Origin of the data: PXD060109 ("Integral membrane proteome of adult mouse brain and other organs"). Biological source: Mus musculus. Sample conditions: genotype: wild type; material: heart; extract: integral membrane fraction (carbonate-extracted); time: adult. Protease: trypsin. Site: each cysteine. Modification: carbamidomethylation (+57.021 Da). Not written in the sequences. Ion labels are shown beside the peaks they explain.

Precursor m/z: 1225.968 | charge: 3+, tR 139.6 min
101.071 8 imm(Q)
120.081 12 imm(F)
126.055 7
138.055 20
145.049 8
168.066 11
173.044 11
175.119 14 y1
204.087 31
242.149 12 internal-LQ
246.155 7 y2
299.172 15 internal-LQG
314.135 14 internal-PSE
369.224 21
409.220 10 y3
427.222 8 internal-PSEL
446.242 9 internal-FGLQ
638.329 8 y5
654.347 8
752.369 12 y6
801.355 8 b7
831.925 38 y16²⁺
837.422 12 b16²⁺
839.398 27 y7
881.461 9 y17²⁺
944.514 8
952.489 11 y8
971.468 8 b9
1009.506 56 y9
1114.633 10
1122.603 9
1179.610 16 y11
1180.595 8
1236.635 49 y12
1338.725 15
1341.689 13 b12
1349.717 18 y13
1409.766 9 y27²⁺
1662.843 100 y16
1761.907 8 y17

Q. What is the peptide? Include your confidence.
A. VEDDTLQGLKELGAFGLQVPSELGGLGLSNTQYAR (0.99)

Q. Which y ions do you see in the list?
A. y1, y2, y3, y5, y6, y7, y8, y9, y11, y12, y13, y16, y17 and y27.